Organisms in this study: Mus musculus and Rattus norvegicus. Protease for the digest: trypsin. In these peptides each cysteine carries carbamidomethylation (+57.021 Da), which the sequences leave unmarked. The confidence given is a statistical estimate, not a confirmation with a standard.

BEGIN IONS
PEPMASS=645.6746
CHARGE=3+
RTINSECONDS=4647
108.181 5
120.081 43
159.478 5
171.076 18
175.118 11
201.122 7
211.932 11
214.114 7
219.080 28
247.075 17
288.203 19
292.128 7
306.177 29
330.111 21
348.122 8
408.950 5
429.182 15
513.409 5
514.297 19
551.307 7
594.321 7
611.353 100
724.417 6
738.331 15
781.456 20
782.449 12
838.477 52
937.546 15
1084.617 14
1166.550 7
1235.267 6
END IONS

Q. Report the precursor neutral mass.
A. Using (m/z − 1.00728) × 3, the mass is 1934.002 Da.

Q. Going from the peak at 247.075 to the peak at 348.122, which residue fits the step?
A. The gap amounts to 101.047; the matching residue is threonine (T) at residue mass 101.048.

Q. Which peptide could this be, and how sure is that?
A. DMTVFSGLFVGGLPPELR [0.99]

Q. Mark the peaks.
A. y1 at 175.118 | y2 at 288.203 | y4 at 514.297 | y5 at 611.353 | y5^2 at 306.177 | y7 at 781.456 | y8 at 838.477 | y9 at 937.546 | y10 at 1084.617 | b2 at 247.075 | b3 at 348.122 | y5-NH3 at 594.321 | b3-H2O at 330.111 | b4-H2O at 429.182 | a2 at 219.080 | internal TV at 201.122 | internal FSG at 292.128 | imm F at 120.081